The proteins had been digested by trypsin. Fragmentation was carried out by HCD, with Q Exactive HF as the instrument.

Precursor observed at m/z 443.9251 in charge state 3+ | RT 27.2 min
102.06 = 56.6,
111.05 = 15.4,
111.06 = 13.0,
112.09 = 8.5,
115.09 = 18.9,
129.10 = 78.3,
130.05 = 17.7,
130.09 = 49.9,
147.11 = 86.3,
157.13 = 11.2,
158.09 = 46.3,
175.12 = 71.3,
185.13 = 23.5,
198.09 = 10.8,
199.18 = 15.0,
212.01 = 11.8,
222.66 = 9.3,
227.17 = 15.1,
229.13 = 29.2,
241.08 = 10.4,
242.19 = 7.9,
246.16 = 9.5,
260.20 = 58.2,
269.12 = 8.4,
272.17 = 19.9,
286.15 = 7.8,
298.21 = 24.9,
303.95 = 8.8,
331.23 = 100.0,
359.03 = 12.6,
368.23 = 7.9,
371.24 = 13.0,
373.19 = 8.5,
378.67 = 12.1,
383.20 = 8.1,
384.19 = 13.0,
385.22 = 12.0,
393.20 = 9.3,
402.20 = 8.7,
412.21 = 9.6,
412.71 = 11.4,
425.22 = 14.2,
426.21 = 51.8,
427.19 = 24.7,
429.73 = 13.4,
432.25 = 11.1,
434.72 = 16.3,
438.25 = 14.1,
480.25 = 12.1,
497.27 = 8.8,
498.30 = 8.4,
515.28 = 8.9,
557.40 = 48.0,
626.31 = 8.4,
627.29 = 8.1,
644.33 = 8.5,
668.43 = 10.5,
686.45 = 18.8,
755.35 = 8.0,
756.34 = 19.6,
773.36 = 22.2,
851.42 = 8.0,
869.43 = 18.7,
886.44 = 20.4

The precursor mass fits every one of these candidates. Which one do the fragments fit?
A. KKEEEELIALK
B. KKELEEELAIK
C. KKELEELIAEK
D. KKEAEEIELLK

KKEEEELIALK, choice A. b and y ions that find a matching peak: 11 for A, 6 for B, 2 for C and 3 for D.

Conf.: confident
Matched peaks: 102.06 immonium E; 129.10 b2(2+); 130.09 y1-NH3; 147.11 y1; 157.13 internal-IA-CO; 185.13 internal-IA; 199.18 internal-LI-CO; 222.66 y4(2+); 227.17 internal-LI; 242.19 y2-H2O; 260.20 y2; 298.21 internal-LIA; 331.23 y3; 368.23 b3-H2O; 378.67 b6-NH3(2+); 434.72 b7-H2O(2+); 438.25 precursor-NH3(3+); 497.27 b4-H2O; 515.28 b4; 557.40 y5; 626.31 b5-H2O; 627.29 b5-NH3; 644.33 b5; 668.43 y6-H2O; 686.45 y6; 755.35 b6-H2O; 756.34 b6-NH3; 773.36 b6; 869.43 b7-NH3; 886.44 b7